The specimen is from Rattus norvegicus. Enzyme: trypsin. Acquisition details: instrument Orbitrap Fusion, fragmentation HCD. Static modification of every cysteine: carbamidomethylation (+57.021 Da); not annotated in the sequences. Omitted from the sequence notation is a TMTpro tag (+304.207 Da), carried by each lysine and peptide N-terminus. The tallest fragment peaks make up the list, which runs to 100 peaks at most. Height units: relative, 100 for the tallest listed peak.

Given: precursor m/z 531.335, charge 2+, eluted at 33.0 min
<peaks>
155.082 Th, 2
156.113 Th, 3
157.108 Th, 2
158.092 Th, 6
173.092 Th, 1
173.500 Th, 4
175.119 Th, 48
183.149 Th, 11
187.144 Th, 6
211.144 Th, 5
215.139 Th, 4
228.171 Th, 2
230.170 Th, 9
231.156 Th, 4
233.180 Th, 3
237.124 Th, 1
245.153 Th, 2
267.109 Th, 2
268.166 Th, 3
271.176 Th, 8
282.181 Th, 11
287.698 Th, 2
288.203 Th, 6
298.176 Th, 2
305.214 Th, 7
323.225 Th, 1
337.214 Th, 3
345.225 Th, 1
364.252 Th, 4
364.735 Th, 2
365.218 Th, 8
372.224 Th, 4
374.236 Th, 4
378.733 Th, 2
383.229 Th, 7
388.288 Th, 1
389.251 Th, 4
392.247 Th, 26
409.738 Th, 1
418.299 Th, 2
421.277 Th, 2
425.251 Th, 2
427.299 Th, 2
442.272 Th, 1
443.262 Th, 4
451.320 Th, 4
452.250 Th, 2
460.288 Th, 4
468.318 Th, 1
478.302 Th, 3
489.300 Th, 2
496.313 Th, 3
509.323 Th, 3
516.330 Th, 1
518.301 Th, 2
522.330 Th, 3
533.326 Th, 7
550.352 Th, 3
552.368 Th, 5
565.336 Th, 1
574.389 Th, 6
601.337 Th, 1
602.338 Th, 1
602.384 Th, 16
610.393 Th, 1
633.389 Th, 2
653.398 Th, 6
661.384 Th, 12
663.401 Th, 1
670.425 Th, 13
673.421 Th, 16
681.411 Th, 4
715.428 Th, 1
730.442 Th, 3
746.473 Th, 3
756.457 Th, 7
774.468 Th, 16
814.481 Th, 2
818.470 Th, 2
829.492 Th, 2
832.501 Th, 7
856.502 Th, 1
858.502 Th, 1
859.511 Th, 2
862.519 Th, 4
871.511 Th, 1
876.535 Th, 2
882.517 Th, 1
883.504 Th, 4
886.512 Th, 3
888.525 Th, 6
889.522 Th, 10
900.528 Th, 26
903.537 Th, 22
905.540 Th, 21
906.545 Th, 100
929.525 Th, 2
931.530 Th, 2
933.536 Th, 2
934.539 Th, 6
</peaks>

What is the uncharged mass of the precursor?
(m/z − 1.00728) × 2 = 1060.655 Da.

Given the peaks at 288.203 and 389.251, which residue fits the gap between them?
The gap amounts to 101.048; the matching residue is threonine (T) at residue mass 101.048.

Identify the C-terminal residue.
Arginine, R.

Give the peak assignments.
y1 +R (175.119); y2 +I (288.203); y3 +T (389.251); y4 +A (460.288); y6 +PI (670.425); b1 +S (392.247); b2 +P (489.300); b3 +I (602.384); b4 +A (673.421); b5 +T (774.468); y1-H2O (157.108); y1-NH3 (158.092); y2-NH3 (271.176); y3-NH3 (372.224); y4-NH3 (443.262); y6-NH3 (653.398); b5-H2O (756.457); a1 (364.252); a3 (574.389); a5 (746.473); prec-H2O²⁺ (522.330); internal PIA (282.181); internal PIAT (383.229); internal PIATI (496.313); whole tag (305.214)

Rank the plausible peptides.
SPIATIR
Chance of being right: 0.99